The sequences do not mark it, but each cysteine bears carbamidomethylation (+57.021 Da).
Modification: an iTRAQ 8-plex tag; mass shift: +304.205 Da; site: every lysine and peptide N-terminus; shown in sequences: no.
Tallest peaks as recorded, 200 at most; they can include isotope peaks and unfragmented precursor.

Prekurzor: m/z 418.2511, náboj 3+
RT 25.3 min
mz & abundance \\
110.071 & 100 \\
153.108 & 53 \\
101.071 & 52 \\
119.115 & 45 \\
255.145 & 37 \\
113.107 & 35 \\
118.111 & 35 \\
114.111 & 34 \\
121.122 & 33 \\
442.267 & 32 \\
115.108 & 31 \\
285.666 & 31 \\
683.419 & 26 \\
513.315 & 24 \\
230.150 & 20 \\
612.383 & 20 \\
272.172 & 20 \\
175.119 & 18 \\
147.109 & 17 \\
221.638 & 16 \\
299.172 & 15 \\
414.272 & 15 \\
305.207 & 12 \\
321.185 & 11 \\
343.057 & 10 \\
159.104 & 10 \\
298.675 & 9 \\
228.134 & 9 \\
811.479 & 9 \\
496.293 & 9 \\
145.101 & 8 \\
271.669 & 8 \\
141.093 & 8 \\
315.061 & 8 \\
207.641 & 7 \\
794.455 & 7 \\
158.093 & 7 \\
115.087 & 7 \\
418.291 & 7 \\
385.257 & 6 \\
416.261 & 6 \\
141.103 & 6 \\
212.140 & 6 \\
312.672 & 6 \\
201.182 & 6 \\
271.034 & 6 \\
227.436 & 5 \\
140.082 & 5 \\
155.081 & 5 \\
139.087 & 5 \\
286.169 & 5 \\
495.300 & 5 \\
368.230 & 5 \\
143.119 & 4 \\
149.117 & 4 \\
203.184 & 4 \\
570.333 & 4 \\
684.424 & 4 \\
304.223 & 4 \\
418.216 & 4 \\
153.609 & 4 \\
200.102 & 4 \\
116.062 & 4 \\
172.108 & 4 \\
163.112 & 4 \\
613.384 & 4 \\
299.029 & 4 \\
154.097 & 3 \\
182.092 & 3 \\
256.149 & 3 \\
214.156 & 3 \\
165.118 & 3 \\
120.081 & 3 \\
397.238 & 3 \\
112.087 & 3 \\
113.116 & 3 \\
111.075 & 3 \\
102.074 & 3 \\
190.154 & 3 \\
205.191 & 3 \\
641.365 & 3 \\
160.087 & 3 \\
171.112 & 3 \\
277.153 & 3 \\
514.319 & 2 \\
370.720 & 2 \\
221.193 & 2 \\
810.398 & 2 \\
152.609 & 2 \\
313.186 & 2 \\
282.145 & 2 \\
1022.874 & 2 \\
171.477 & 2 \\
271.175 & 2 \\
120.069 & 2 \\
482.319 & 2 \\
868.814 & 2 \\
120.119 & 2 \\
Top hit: HQAVQLPR [99%]
Chemical formula: C48[13C]7H93N18[15N]O14; Theoretical neutral mass: 1251.7355 Da; Share of listed intensity explained: 70%; Order not shown by the fragments: none
Peak identities: 110.071 imm H, 101.071 imm Q, 119.115 tag reporter, 255.145 y2-NH3, 113.107 tag reporter, 118.111 tag reporter, 114.111 tag reporter, 121.122 tag reporter, 442.267 b1, 115.108 tag reporter, 285.666 b2²⁺, 683.419 y6, 513.315 y4, 612.383 y5, 272.172 y2, 175.119 y1, 221.638 b1²⁺, 299.172 int. QAV, 414.272 a1, 321.185 b3²⁺, 228.134 int. VQ, 811.479 y7, 496.293 y4-NH3, 794.455 y7-NH3, 158.093 y1-NH3, 385.257 y3, 312.672 b3-NH3²⁺, 286.169 b2²⁺ isotope, 495.300 y4-H2O, 368.230 y3-NH3, 143.119 int. AV-CO, 570.333 b2, 684.424 y6 isotope, 200.102 int. QA, 172.108 int. QA-CO, 613.384 y5 isotope, 256.149 y2-NH3 isotope, 112.087 imm R-NH3, 113.116 tag reporter, 111.075 imm H isotope, 102.074 imm Q isotope, 641.365 b3, 171.112 int. AV, 277.153 b2-NH3²⁺, 514.319 y4 isotope, 370.720 b4²⁺, 120.119 tag reporter

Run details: The analysed material came from Capra hircus. Sample details: strain: Anhui white goat; material: ovary; itraq mix: prepubertal and pubertal ovaries. Digestion: trypsin. Instrument | Q Exactive HF.